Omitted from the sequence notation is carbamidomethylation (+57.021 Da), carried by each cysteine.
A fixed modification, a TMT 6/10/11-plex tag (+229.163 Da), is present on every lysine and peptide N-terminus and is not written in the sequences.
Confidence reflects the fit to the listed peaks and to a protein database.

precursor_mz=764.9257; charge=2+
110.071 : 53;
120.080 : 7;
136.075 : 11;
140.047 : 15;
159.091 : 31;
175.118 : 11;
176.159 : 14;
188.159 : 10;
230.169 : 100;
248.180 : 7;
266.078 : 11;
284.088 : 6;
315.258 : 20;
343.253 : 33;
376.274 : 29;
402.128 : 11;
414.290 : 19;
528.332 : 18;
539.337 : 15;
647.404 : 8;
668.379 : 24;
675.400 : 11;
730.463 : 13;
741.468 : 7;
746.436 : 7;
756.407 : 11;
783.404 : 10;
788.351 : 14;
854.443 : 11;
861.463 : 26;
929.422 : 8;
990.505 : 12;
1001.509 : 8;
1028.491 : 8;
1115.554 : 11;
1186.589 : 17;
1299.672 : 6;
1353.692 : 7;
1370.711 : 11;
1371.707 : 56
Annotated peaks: 376.274 -> y1; 539.337 -> y2; 668.379 -> y3; 783.404 -> y4; 854.443 -> y5; 1001.509 -> y6; 1115.554 -> y7; 1186.589 -> y8; 343.253 -> b1; 414.290 -> b2; 528.332 -> b3; 675.400 -> b4; 746.436 -> b5; 861.463 -> b6; 990.505 -> b7; 315.258 -> a1; 647.404 -> a4; 756.407 -> precursor-NH3++; 120.080 -> imm F; 136.075 -> imm Y; 230.169 -> cleaved tag
Match: LANFADEYK (99%)
Mods: only the fixed ones
Theoretical neutral mass: 1527.8339 Da
Precursor mass error: +1.9 ppm
Explained intensity: 58%
Cleavages seen: 8 of 8
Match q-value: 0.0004
Measured neutral mass: 1527.837 Da
Order not shown by the fragments: none

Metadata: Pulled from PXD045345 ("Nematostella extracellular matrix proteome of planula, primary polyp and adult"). Species of origin: Nematostella vectensis. Sample conditions: material: decellularized mesoglea (extracellular matrix). Proteins were digested with trypsin. Measured on Q Exactive.